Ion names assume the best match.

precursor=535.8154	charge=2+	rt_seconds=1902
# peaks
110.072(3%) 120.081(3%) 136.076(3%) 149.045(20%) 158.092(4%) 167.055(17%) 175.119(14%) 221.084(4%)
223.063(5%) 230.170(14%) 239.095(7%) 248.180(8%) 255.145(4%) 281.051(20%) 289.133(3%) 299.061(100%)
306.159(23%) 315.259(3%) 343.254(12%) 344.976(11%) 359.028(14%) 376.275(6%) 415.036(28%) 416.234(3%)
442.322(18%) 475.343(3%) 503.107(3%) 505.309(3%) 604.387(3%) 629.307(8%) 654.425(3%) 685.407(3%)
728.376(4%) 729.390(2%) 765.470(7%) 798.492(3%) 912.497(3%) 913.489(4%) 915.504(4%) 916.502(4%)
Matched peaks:
m/z 175.119: y1
m/z 306.159: y2
m/z 629.307: y5
m/z 728.376: y6
m/z 343.254: b1
m/z 442.322: b2
m/z 765.470: b5
m/z 158.092: y1-NH3
m/z 289.133: y2-NH3
m/z 315.259: a1
m/z 230.170: tag ion
Candidates:
- (tmt)-LVPPEMR (confidence 95%)
Calculated monoisotopic mass: 1069.6157 Da; Share of listed intensity explained: 27%; Backbone bonds with an ion: 4 of 6; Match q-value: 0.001; From protein: Uncharacterized protein (DQK91_09205, A0A6P1ZHL9); Position in protein: 121-127; Species: Oceanidesulfovibrio marinus; Neutral mass: 1069.616 Da; Residues the ladder does not order: P3-E5

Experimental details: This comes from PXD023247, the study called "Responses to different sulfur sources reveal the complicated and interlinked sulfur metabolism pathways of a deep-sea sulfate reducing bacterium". Sampled organism(s): Oceanidesulfovibrio marinus. Conditions of this sample: run type: fraction series; strain: CS1; material: cells. Enzyme used for proteolysis: trypsin. Instrument = Q Exactive Plus; fragmentation = HCD.